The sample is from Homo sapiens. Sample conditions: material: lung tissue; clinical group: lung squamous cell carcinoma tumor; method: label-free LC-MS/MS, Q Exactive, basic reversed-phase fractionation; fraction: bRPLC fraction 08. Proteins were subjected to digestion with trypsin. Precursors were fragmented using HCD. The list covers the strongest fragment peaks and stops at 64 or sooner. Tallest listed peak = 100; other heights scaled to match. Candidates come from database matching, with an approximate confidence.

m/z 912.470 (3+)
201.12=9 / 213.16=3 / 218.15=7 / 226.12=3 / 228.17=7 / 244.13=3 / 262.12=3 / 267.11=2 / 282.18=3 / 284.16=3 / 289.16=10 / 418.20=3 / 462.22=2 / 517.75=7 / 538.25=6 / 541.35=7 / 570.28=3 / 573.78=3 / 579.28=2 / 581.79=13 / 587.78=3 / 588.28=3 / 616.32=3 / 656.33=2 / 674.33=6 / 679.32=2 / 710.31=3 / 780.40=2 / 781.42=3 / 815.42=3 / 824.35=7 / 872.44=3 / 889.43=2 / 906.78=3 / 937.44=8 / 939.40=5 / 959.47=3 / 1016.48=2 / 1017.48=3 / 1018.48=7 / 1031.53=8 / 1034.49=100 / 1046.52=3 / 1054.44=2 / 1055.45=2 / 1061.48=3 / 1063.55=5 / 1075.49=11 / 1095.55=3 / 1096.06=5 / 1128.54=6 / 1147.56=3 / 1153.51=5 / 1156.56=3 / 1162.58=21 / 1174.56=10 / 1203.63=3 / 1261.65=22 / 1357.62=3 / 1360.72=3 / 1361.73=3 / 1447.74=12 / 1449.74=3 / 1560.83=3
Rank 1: ISTDKETNEGVLSVVKPLNYEENR via the M+1 peak
Confidence: 0.90
PTMs: none
Elemental formula: C117H192N32O43
Bonds covered: 17 of 23
Protein: Desmocollin-3 (DSC3, Q14574)
Organism: Homo sapiens
Measured neutral mass: 2734.388 Da (M+1 peak)
Labelled peaks: b2 = 201.12 | internal VL = 213.16 | internal VK = 228.17 | internal DK = 244.13 | b3-H2O = 284.16 | y2 = 289.16 | y3 = 418.20 | y8^2 = 517.75 | b10^2 = 538.25 | y9^2 = 581.79 | b11^2 = 587.78 | b11^2 iso1 = 588.28 | b6-H2O = 656.33 | b6 = 674.33 | y5 = 710.31 | y6 = 824.35 | b8 = 889.43 | y7 = 937.44 | y8-H2O = 1016.48 | y8-NH3 = 1017.48 | b9 = 1018.48 | y8 = 1034.49 | b10 = 1075.49 | y19^2 = 1095.55 | b11-H2O = 1156.56 | y9 = 1162.58 | b11 = 1174.56 | y10 = 1261.65 | y11 = 1360.72 | y11 iso1 = 1361.73 | y12 = 1447.74 | y13 = 1560.83